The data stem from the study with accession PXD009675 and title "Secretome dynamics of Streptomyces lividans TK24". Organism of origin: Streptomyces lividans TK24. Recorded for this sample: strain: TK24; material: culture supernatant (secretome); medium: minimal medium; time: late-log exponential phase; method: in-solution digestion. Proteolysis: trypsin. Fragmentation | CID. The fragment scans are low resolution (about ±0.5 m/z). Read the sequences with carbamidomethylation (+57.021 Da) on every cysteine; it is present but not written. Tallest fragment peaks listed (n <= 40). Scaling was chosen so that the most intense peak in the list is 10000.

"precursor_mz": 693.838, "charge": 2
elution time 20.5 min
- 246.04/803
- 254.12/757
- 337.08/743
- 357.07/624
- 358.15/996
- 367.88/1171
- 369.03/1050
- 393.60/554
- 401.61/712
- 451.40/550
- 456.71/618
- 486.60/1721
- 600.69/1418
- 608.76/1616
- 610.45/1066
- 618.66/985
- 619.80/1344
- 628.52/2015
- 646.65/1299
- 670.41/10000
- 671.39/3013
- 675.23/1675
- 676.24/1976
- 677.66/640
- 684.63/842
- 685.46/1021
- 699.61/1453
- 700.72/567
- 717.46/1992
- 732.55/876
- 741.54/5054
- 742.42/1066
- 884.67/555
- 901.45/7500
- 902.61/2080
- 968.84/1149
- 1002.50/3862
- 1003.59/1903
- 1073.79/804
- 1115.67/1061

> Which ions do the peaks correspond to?
y7 at 670.41, y8 +A at 741.54, y9 +C at 901.45, y9²⁺ at 451.40, y10 +T at 1002.50, y11 +L at 1115.67, b5 at 486.60, b7 +CA at 717.46, b11 at 1073.79, b3-H2O at 254.12, b6-H2O at 628.52, y7 13C at 671.39, y8 13C at 742.42, y9 13C at 902.61, y10 13C at 1003.59

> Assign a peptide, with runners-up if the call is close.
AVTLTCAPTASGTH
Match confidence: 0.99